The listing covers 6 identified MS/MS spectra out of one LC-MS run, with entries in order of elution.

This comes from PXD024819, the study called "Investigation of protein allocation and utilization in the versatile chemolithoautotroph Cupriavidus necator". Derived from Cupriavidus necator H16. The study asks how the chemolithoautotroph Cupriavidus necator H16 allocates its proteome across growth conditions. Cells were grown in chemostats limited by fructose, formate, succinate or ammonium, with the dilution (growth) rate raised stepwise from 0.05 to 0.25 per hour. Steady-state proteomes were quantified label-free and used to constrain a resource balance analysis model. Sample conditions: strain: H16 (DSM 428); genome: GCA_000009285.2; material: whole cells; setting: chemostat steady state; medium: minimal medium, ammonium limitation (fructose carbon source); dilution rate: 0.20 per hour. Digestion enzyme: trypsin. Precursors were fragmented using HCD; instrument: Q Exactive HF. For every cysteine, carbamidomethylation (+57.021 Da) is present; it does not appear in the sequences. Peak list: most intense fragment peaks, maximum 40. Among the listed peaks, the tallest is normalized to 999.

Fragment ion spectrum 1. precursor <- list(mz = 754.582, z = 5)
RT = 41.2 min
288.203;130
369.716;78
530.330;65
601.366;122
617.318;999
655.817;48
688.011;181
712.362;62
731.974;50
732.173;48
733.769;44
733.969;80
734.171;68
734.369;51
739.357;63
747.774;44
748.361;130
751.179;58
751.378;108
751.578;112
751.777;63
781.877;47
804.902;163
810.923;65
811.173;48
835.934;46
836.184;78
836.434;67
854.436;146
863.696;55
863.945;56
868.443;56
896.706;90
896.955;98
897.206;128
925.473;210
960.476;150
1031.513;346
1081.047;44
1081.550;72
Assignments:
288.20  y2 +LR
530.33  y4 +LE
601.37  y5 +A
369.72  y6^2 +H
925.47  y16^2
617.32  y16^3
1031.51  y18^2 +PD
688.01  y18^3
1081.05  y19^2 +V
868.44  y23^3
748.36  b13^2
804.90  b14^2 +I
854.44  b15^2 +V
960.48  b17^2 +PD
739.36  b13-H2O^2
751.18  p-NH3^5
751.38  p-NH3^5 iso1
751.58  p-NH3^5 iso2
751.78  p-NH3^5 iso3
1081.55  y19^2 iso1
What it could be:
  NADQTTEHLRETVIVPDPADRATIEEEHALELR, 90%
Modified residues: none
Cleavages seen: 9 of 32
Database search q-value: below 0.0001
Residues whose order the peaks leave open: N1-R10, E11-V13, P16-D17, P18-E27, L30-E31, L32-R33

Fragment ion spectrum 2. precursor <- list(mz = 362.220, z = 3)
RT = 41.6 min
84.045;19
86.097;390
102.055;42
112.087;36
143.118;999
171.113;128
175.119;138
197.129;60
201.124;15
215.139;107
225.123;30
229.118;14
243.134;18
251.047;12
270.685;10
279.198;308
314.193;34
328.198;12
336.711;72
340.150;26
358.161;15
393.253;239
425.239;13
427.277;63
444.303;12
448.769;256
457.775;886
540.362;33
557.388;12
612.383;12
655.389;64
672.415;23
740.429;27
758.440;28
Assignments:
175.12  y1 +R
444.30  y3 +LR
557.39  y4 +L
279.20  y4^2
672.42  y5 +D
336.71  y5^2
393.25  y6^2 +L
457.78  y7^2 +E
171.11  b2 +GI
314.19  y2-NH3
427.28  y3-NH3
540.36  y4-NH3
270.69  y4-NH3^2
655.39  y5-NH3
328.20  y5-NH3^2
448.77  y7-H2O^2
143.12  a2
201.12  int. LD-CO
215.14  int. IE-CO
225.12  int. IE-H2O
229.12  int. LD
243.13  int. IE
340.15  int. ELD-H2O
358.16  int. ELD
84.05  imm E-H2O
86.10  imm L/I
102.06  imm E
112.09  imm R-NH3
What it could be:
  GIELDLLRR, 99%
Modified residues: none
Cleavages seen: 6 of 8
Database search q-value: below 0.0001
Organism: Cupriavidus necator
Residues whose order the peaks leave open: G1-I2, L7-R8

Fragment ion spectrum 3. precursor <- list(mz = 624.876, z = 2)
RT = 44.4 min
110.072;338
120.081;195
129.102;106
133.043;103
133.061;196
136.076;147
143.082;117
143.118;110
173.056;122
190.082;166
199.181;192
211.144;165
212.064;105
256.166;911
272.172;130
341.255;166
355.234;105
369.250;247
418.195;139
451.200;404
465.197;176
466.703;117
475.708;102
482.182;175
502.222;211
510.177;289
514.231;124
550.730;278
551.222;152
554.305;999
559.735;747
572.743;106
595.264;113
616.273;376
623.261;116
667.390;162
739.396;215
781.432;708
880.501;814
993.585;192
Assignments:
272.17  y2 +PR
554.31  y5 +PGQ
667.39  y6 +L
781.43  y7 +N
880.50  y8 +V
993.59  y9 +I
143.08  b2 +AA
256.17  b3 +L
369.25  b4 +I
341.26  a4
211.14  int. LP
What it could be:
  AALIVNLPGQPR, 99%
Modified residues: none
Cleavages seen: 7 of 11
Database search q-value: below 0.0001
Organism: Cupriavidus necator
Residues whose order the peaks leave open: P8-Q10, P11-R12

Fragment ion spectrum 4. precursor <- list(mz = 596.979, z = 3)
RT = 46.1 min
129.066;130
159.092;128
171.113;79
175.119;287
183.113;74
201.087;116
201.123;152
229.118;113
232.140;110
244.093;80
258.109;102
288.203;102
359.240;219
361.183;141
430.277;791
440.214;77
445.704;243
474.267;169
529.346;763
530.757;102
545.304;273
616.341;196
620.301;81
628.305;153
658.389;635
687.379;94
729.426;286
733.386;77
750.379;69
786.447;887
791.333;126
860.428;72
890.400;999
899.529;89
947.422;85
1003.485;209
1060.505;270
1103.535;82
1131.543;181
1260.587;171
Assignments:
175.12  y1 +R
288.20  y2 +L
359.24  y3 +A
430.28  y4 +A
529.35  y5 +V
658.39  y6 +E
729.43  y7 +A
786.45  y8 +G
899.53  y9 +L
628.31  b5
890.40  b7 +FD
445.70  b7^2
1003.49  b8 +L
1060.51  b9 +G
530.76  b9^2
1131.54  b10 +A
1260.59  b11 +E
129.07  int. GA
171.11  int. LG
201.09  int. AE
201.12  int. DL-CO
229.12  int. DL
258.11  int. GAE
What it could be:
  VQREDFDLGAEVAALR, 99%
Modified residues: none
Cleavages seen: 10 of 15
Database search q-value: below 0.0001
Organism: Cupriavidus necator
Residues whose order the peaks leave open: V1-D5, F6-D7
Probable co-eluting peptide: ENTIIIDGAGDAAAIEGR (3+), giving y2 232.14, b2 244.09, y3 361.18, y4 474.27, y5 545.30, y6 616.34, y7 687.38

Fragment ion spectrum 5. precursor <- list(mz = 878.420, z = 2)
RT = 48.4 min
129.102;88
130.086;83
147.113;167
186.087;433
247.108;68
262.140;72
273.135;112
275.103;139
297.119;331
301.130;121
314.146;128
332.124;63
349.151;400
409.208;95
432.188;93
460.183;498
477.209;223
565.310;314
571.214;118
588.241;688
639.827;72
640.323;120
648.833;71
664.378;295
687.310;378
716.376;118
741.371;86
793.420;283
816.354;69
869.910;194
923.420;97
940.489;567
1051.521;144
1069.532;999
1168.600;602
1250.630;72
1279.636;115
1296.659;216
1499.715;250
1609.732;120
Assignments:
147.11  y1 +K
262.14  y2 +D
409.21  y3 +F
565.31  y4 +R
664.38  y5 +V
793.42  y6 +E
940.49  y7 +F
1069.53  y8 +E
1168.60  y9 +V
1296.66  y10 +Q
648.83  y10^2
741.37  y12^2 +GQ
275.10  b2 +[-17.0265]-QY
332.12  b3 +G
460.18  b4 +Q
588.24  b5 +Q
687.31  b6 +V
816.35  b7 +E
1609.73  b13
129.10  y1-H2O
130.09  y1-NH3
1051.52  y8-H2O
1279.64  y10-NH3
639.83  y10-H2O^2
640.32  y10-NH3^2
571.21  b5-NH3
247.11  a2
432.19  a4
869.91  p-NH3^2
186.09  int. GQ
314.15  int. GQQ
349.15  int. YGQ
477.21  int. YGQQ
What it could be:
  [-17.0265]-QYGQQVEFEVRFDK, 99%
Modified residues: cyclisation to pyroglutamate on the N-terminus
Cleavages seen: 12 of 13
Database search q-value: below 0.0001
Organism: Cupriavidus necator
Residues whose order the peaks leave open: Q1-Y2

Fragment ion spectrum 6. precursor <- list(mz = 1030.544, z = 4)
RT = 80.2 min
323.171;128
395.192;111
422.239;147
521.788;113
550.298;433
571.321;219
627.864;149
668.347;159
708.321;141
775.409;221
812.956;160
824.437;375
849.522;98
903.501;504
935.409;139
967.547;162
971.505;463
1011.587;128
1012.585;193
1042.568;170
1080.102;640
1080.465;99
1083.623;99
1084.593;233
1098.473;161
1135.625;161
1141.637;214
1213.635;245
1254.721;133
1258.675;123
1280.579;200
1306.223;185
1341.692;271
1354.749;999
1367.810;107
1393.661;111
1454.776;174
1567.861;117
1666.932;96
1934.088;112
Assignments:
668.35  y5
824.44  y7 +GV
971.51  y8 +F
1084.59  y9 +I
1213.64  y10 +E
1341.69  y11 +Q
1454.78  y12 +L
1567.86  y13 +L
1666.93  y14 +V
1934.09  y17 +PGI
967.55  y17^2
1080.10  y20^2 +PGA
1306.22  y25^2
1354.75  y26^2 +P
903.50  y26^3
935.41  b10
1098.47  b11 +Y
1135.63  y21-NH3^2
1080.47  b11-H2O
1280.58  b13-H2O
1393.66  b14-H2O
323.17  int. PPAG
422.24  int. PPAGV
550.30  int. PPAGVQ
What it could be:
  VDTAAGSFDAYLSLPPAGVQPGAPGIVLLQEIFGVNEHIR, 90%
Modified residues: none
Cleavages seen: 15 of 39
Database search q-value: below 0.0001
Organism: Cupriavidus necator
Residues whose order the peaks leave open: V1-A10, L12-L14, P16-Q20, P21-A23, P24-I26, G34-V35, N36-R40